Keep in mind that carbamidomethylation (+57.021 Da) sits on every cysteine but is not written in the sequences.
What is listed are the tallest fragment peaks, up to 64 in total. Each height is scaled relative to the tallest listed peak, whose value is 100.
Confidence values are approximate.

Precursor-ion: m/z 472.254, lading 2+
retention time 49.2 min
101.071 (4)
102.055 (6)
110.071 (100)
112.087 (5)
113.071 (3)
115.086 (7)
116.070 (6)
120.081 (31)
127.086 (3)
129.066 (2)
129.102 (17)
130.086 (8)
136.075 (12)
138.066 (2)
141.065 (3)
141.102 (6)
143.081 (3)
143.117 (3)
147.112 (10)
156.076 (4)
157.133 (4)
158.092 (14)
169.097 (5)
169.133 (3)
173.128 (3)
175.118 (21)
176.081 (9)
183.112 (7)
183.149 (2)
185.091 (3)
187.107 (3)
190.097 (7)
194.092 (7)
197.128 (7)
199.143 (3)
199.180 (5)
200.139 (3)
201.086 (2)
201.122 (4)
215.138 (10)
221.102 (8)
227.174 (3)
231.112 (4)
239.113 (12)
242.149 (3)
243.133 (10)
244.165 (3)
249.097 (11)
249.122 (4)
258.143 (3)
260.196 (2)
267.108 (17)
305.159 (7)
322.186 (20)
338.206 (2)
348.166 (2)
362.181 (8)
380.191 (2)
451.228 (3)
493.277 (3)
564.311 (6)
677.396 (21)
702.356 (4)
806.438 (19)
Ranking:
  HELLEFR (confidence 0.50)
  HELIEFR (confidence 0.50)
The I/L forms fit the peaks equally well.
Peak annotations for the leading candidate: y_1 at 175.118 | y_2 at 322.186 | y_3 at 451.228 | y_4 at 564.311 | y_5 at 677.396 | y_6 at 806.438 | b_2 at 267.108 | b_3 at 380.191 | b_4 at 493.277 | y_1-NH3 at 158.092 | y_2-NH3 at 305.159 | b_2-H2O at 249.097 | b_3-H2O at 362.181 | a_2 at 239.113 | int LL-CO at 199.180 | int EL-CO at 215.138 | int LL at 227.174 | int EL at 243.133 | imm. E at 102.055 | imm. H at 110.071 | imm. R-NH3 at 112.087 | imm. F at 120.081

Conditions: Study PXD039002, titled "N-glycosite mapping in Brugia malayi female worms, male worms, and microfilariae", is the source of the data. Taxon: Brugia malayi. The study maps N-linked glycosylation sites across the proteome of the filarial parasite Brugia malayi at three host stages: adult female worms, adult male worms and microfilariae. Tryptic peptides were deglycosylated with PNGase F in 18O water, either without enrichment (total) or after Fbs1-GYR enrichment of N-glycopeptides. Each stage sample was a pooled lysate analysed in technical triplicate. The sample: material: microfilariae; time: microfilariae; treatment: PNGase F deglycosylation in 18O water; extract: total tryptic peptides (no enrichment). The digest was prepared with trypsin. Mass spectrometer Q Exactive, fragmentation HCD.